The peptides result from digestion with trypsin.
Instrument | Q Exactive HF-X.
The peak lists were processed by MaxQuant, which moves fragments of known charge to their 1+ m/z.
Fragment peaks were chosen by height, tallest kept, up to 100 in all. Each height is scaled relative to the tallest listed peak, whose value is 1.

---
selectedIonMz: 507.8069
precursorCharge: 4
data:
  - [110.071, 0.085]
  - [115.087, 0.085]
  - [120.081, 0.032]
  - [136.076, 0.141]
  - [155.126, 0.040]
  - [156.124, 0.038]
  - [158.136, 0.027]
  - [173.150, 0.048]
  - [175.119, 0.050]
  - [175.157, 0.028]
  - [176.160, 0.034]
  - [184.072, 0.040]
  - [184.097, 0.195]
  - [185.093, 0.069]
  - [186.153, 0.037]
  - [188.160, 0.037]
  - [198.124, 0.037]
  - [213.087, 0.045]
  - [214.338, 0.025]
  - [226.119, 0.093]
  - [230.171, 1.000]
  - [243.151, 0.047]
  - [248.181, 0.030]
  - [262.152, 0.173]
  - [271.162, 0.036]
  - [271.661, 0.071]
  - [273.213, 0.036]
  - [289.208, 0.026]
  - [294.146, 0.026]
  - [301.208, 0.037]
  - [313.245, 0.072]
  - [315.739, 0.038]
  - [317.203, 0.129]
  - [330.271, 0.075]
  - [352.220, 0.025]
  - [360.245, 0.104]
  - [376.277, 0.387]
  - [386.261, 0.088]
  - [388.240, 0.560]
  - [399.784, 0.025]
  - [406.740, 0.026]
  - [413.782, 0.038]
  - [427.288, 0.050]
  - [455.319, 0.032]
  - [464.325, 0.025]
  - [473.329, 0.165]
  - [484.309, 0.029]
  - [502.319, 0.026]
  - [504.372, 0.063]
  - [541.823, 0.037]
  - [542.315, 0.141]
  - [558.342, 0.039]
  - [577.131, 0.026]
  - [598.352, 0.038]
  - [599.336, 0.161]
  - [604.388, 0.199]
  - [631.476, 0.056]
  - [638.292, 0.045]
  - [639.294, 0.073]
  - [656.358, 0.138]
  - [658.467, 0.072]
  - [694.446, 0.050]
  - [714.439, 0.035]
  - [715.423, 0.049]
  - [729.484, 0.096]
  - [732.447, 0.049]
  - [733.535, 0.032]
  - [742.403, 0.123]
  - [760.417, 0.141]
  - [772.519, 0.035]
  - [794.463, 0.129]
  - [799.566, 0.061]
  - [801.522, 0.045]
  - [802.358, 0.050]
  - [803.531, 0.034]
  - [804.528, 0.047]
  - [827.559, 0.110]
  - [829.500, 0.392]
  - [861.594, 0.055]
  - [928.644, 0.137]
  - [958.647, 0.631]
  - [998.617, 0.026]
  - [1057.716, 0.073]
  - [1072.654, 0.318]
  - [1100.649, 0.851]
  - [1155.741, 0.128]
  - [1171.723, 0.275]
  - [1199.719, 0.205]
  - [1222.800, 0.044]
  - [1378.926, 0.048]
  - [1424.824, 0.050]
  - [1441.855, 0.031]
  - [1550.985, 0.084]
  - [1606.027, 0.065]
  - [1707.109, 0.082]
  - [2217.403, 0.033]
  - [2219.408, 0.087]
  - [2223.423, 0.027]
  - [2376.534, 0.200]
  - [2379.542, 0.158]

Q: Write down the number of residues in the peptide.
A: The peptide has 13 residues.

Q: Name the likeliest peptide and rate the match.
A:
* [TMT6plex]-SAPGGGSK[TMT6plex]VPQK[Succinyl]K[TMT6plex], 0.90

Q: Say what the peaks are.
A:
- 226.119: int(APG)
- 230.171: whole tag
- 289.208: a1
- 317.203: b1
- 360.245: a2
- 376.277: y1
- 388.240: b2
- 406.740: y4-17(2+)
- 484.309: int(GSK[TMT6plex]-18)
- 502.319: int(GSK[TMT6plex])
- 541.823: b8-18(2+)
- 542.315: b4
- 599.336: b5
- 604.388: y2
- 656.358: b6
- 714.439: y3-18
- 715.423: y3-17
- 732.447: y3
- 829.500: y4
- 1072.654: a8
- 1100.649: b8
- 1171.723: a9
- 1199.719: b9
- 1424.824: b11